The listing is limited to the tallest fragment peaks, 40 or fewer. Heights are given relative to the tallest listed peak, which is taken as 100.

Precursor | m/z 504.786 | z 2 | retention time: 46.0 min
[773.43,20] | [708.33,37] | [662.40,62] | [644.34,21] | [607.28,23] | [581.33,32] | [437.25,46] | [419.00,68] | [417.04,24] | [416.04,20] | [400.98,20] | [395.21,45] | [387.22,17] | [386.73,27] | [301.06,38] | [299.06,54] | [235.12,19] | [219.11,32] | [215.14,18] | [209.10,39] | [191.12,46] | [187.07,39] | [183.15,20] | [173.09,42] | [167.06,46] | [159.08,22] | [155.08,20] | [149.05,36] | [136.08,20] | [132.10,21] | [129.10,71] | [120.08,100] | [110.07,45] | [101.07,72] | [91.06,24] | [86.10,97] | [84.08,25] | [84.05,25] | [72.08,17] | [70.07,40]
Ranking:
  FAQPKPHAL - confident
Modified residues: none | Formula: C48H73N13O11 | Theoretical neutral mass: 1007.5553 Da | Source protein: Glutamate-rich protein 5 (ERICH5, Q6P6B1) | Taxon: Homo sapiens | Residues the ladder does not order: F1-A2, P4-K5, P6-A8
Assignments: 132.10 y_1; 437.25 y_4; 662.40 y_6; 219.11 b_2; 773.43 y_7-NH3; 387.22 y_7-NH3 2+; 395.21 b_7-NH3 2+; 191.12 a_2; 70.07 immonium P; 84.05 immonium Q-NH3; 84.08 immonium K-NH3; 86.10 immonium L/I; 101.07 immonium Q; 110.07 immonium H; 120.08 immonium F

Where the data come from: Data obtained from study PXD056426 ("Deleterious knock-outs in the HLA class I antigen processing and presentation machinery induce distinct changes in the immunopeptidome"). Species sampled: Homo sapiens. Experimental condition: strain: HAP1; material: cultured cells; extract: HLA class I immunopeptides (W6/32 immunoprecipitation). Undigested sample; no protease applied. Fragmentation by HCD; spectra measured on Q Exactive HF.